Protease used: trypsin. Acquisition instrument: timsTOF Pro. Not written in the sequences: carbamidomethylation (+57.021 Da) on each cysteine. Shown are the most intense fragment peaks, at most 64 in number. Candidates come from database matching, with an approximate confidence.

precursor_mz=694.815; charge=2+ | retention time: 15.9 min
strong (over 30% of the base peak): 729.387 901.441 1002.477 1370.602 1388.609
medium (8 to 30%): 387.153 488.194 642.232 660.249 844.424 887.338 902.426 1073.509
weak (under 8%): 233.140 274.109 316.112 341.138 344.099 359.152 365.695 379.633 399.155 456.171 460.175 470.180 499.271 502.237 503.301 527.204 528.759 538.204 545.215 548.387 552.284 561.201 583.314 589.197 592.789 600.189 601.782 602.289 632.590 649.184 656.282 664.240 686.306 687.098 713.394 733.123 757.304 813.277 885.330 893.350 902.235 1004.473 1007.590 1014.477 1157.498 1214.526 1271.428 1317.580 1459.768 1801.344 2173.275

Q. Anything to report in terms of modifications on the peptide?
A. Negative.

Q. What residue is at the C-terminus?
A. R (arginine).

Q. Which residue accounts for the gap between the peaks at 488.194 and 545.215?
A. The distance between the peaks is 57.021, which fits the residue mass of glycine (G), 57.021.

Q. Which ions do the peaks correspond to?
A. b(3) at 316.11 | b(4) at 387.15 | b(5)-H2O at 470.18 | b(5) at 488.19 | y(5) at 503.30 | b(6)-H2O at 527.20 | y(11)-NH3++ at 528.76 | b(6) at 545.22 | y(12)-H2O++ at 592.79 | y(12)++ at 601.78 | b(7)-H2O at 642.23 | b(7) at 660.25 | precursor-NH3++ at 686.31 | y(7) at 729.39 | b(8) at 757.30 | y(8) at 844.42 | y(9) at 901.44 | y(10) at 1002.48 | y(11) at 1073.51 | b(12) at 1157.50 | b(13) at 1214.53 | y(13) at 1317.58

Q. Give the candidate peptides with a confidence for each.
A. ADEATGDPESLAGR 0.99

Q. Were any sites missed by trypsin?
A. Zero.

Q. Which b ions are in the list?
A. b3, b4, b5, b6, b7, b8, b12 and b13.

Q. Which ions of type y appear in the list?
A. y5, y7, y8, y9, y10, y11, y12 and y13.

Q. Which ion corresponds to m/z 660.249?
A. The ion b(7) gives the peak at m/z 660.249; it corresponds to the first 7 residues (ADEATGD), charge 1+.